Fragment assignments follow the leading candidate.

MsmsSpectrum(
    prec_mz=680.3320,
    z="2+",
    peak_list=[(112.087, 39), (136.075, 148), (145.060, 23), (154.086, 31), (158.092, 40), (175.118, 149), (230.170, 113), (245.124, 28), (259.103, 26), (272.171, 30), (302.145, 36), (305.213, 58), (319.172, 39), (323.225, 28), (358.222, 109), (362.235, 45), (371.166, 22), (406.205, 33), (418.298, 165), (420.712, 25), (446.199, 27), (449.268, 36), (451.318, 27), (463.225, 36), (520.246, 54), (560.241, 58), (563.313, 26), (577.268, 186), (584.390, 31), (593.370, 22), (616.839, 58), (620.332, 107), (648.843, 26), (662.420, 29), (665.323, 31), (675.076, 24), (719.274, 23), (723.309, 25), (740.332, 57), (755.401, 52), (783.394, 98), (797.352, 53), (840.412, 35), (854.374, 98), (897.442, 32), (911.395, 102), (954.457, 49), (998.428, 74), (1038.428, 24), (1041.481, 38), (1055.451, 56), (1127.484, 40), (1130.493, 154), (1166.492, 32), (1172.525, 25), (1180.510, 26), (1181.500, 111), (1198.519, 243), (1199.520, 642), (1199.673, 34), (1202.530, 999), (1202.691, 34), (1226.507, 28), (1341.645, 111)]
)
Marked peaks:
112.087,R-NH3 immonium
136.075,Y immonium
158.092,y1-NH3
175.118,y1
245.124,y2-NH3
259.103,internal SGGG
302.145,y3-NH3
305.213,intact tag
319.172,y3
362.235,b1
406.205,y4
446.199,y5-NH3
449.268,b2
463.225,y5
520.246,y6
560.241,y7-NH3
563.313,b4
577.268,y7
620.332,b5
723.309,y8-NH3
740.332,y8
755.401,a6
783.394,b6
797.352,y9
840.412,b7
854.374,y10
897.442,b8
911.395,y11
954.457,b9
998.428,y12
1041.481,b10
ID: [TMTpro]-GSGGGYGGGSGSR (firm, 99%)
PTMs: a TMTpro tag on the N-terminus
Molecular formula: C48[13C]7H87N17[15N]2O21
Monoisotopic mass: 1358.6499 Da
Mass error: -0.4 ppm
Matched intensity: 36%
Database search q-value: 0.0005
Source protein: Keratin, type I cytoskeletal 9 (KRT9, P35527)
Species: Homo sapiens
Measured neutral mass: 1358.649 Da

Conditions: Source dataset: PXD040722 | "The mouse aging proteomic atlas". The sample analysed here came from Mus musculus. Conditions of this sample: strain: C57BL/6J; genotype: wild type; mixed in run: ages 6, 15, 24 and 30 months. Protease used: trypsin. Run on Orbitrap Fusion Lumos.